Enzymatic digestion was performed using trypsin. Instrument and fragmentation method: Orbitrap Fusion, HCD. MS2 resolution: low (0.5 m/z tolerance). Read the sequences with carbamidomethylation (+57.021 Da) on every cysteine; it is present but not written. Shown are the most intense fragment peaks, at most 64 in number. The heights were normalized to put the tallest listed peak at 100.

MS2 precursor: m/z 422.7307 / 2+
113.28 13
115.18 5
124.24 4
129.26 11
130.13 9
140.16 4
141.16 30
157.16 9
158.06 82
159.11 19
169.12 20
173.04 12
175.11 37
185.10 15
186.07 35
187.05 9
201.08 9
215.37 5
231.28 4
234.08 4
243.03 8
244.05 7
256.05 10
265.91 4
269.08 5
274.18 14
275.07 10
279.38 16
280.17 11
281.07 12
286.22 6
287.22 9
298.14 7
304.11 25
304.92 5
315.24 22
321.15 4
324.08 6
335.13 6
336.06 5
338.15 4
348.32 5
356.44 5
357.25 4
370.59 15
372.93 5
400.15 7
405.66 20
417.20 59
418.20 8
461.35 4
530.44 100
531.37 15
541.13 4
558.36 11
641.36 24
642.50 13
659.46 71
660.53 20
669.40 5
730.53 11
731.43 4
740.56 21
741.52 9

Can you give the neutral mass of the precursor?
With 1.00728 as the proton mass, (m/z − 1.00728) × 2 = 843.447 Da.

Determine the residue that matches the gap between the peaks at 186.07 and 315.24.
Difference 129.17, in line with glutamate (E) (residue mass 129.04).

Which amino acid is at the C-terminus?
The residue is arginine (R).

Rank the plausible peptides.
NAELLER
Confidence in the match: 99%
Lower-ranked matches: nothing close

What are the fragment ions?
530.44: y4
158.06: a2
659.46: y5
417.20: y3
175.11: y1
186.07: b2
304.11: y2
641.36: y5-H2O
315.24: b3
169.12: b2-NH3
660.53: y5 M+1
531.37: y4 M+1
730.53: y6
157.16: y1-H2O
287.22: a3 or y2-NH3
418.20: y3 M+1
298.14: b3-NH3
286.22: y2-H2O
731.43: y6 M+1

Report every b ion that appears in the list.
b2 and b3.

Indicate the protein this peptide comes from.
Tetratricopeptide TPR_2 repeat protein (TK0001_2633, A0A2N9APG1), residues 82 to 88; number of other genes with the same peptide: 2.

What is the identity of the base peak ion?
The signal at m/z 530.44 is annotated y4: the last 4 residues (LLER), charge 1+.